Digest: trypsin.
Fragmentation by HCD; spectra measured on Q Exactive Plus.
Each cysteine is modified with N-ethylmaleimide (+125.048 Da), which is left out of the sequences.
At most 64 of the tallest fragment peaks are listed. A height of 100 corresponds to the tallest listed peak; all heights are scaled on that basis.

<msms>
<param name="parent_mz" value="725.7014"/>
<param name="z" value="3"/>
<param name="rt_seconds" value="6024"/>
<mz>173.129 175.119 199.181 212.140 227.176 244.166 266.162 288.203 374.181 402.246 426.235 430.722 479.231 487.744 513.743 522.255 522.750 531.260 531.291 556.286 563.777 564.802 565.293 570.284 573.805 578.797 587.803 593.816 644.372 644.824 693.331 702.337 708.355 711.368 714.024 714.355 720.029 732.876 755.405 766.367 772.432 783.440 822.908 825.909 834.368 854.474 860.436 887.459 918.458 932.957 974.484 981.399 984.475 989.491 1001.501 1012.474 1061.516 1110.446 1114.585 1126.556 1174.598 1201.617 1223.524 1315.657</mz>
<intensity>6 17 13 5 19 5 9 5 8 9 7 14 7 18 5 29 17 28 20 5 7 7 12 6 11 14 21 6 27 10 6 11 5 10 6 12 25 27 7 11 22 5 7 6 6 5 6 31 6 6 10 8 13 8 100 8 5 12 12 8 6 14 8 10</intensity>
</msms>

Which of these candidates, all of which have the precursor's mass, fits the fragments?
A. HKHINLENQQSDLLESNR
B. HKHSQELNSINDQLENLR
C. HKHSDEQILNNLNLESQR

Option B, HKHSQELNSINDQLENLR. In terms of matched b and y ions, the counts are 5 for A, 25 for B and 2 for C.

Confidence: 99%
Fragment matches: 175.119 y1, 266.162 b2, 288.203 y2, 374.181 b6^2, 402.246 y3, 430.722 b7^2, 479.231 b8-NH3^2, 487.744 b8^2, 522.255 b9-H2O^2, 522.750 b9-NH3^2, 531.260 b9^2, 531.291 y4, 578.797 b10-H2O^2, 587.803 b10^2, 644.372 y5, 644.824 b11^2, 693.331 b12-H2O^2, 702.337 b12^2, 720.029 prec-NH3^3, 755.405 y6-NH3, 766.367 b13^2, 772.432 y6, 822.908 b14^2, 860.436 b7, 887.459 y7, 974.484 b8, 984.475 y8-NH3, 1001.501 y8, 1061.516 b9, 1114.585 y9, 1174.598 b10, 1201.617 y10, 1315.657 y11